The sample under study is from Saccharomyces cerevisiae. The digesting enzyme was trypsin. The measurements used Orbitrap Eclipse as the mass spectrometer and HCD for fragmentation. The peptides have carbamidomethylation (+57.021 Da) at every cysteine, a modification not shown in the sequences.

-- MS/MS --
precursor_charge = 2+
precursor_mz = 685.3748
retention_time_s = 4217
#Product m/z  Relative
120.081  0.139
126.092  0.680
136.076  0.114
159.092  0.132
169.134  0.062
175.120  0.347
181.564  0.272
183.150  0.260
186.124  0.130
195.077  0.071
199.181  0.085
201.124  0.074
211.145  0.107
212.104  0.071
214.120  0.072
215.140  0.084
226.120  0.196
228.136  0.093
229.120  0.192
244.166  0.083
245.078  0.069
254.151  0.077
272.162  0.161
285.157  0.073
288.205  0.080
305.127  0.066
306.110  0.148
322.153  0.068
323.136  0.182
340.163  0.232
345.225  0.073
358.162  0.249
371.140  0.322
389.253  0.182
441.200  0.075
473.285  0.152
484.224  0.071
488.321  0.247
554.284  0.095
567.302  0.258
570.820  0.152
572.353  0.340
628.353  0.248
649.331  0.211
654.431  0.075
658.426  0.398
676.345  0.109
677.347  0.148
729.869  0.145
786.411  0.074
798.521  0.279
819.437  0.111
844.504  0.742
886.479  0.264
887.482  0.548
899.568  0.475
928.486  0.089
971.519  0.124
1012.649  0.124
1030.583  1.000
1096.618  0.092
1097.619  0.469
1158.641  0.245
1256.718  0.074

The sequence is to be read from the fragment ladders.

Precursor record: m/z 685.3748 | charge 2+ | neutral mass 1368.735 Da.

y series, C-terminal residue first, counted from water plus a proton (19.018):
y1 175.120: +156.102 = R
y2 288.205: +113.085 = L/I
y3 389.253: +101.048 = T
y4 488.321: +99.068 = V
y? 658.426: +170.105 = a gap that fits A + V, or G + L/I (order open)
y? 844.504: +186.078 = W
y? 1030.583: +186.079 = W
y? 1158.641: +128.058 = Q
Subtracting the last y ion from MH+: 211.10 = a gap that fits N + P (order open)

Here is the b series, read from the N-terminus and starting from a proton (1.007):
b2 212.104: +211.097 = a gap that fits N + P (order open)
b3 340.163: +128.059 = Q

These singly charged ions give only part of the sequence: {211.097}QWW{170.105}VTLR. Any L could be I.

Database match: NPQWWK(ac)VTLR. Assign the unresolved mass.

NP weighs 211.096, for the gap of 211.097.
K(ac) weighs 170.106, for the gap of 170.105.
Whole peptide: calculated 1368.730 Da, measured 1368.735.

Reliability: 99%
Annotated peaks: immonium K(ac)-NH3 126.092, immonium W 159.092, y1 175.120, b2-NH3 195.077, b2 212.104, y2 288.205, b3-H2O 322.153, b3-NH3 323.136, b3 340.163, y3 389.253, y4 488.321, y8-H2O++ 570.820, y9++ 628.353, y5 658.426, y6 844.504, y7 1030.583, y8 1158.641